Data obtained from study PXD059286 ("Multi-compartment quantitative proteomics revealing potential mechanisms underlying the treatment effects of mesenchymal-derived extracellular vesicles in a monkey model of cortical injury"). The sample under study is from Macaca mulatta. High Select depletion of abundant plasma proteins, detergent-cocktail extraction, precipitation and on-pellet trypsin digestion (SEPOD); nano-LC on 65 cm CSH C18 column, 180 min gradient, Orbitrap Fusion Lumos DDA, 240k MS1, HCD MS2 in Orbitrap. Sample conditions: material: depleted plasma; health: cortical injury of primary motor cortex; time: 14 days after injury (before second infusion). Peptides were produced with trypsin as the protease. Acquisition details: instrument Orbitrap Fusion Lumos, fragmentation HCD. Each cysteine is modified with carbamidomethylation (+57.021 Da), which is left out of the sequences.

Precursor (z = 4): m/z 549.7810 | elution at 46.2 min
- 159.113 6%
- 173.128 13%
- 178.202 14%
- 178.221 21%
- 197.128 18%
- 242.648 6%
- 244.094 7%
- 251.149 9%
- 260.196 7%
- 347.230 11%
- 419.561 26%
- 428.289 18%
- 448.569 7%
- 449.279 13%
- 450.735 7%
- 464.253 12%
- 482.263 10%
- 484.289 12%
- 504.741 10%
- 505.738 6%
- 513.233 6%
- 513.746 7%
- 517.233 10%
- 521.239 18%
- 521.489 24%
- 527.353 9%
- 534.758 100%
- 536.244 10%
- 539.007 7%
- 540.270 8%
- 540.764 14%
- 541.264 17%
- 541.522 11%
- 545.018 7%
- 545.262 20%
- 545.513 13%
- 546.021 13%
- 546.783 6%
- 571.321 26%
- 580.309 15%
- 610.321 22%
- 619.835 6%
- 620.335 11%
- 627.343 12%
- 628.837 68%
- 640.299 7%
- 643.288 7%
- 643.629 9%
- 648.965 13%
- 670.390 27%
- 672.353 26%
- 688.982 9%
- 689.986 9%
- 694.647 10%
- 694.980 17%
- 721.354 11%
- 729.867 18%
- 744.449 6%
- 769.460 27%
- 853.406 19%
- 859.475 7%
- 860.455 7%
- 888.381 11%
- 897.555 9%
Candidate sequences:
1. [-18.0106]-ELKEQQDSPGDKDFLHSLK (confidence 0.70)
2. anything else (confidence 0.30)
Labelled peaks:
- 159.113 6% n/a
- 173.128 13% n/a
- 178.202 14% n/a
- 178.221 21% n/a
- 197.128 18% a2
- 242.648 6% y4++
- 244.094 7% n/a
- 251.149 9% n/a
- 260.196 7% y2
- 347.230 11% y3
- 419.561 26% y11+++
- 428.289 18% n/a
- 448.569 7% y12+++
- 449.279 13% n/a
- 450.735 7% n/a
- 464.253 12% b4-H2O
- 482.263 10% b4
- 484.289 12% y4
- 504.741 10% n/a
- 505.738 6% n/a
- 513.233 6% PGDKD internal
- 513.746 7% n/a
- 517.233 10% n/a
- 521.239 18% n/a
- 521.489 24% n/a
- 527.353 9% n/a
- 534.758 100% n/a
- 536.244 10% n/a
- 539.007 7% n/a
- 540.270 8% n/a
- 540.764 14% n/a
- 541.264 17% n/a
- 541.522 11% n/a
- 545.018 7% n/a
- 545.262 20% n/a
- 545.513 13% n/a
- 546.021 13% n/a
- 546.783 6% n/a
- 571.321 26% n/a
- 580.309 15% y10++
- 610.321 22% b5
- 619.835 6% y11-H2O++
- 620.335 11% n/a
- 627.343 12% n/a
- 628.837 68% y11++
- 640.299 7% n/a
- 643.288 7% n/a
- 643.629 9% n/a
- 648.965 13% n/a
- 670.390 27% n/a
- 672.353 26% y12++
- 688.982 9% n/a
- 689.986 9% n/a
- 694.647 10% n/a
- 694.980 17% n/a
- 721.354 11% b6-NH3
- 729.867 18% y13++
- 744.449 6% y6
- 769.460 27% n/a
- 853.406 19% b7
- 859.475 7% y7
- 860.455 7% n/a
- 888.381 11% n/a
- 897.555 9% n/a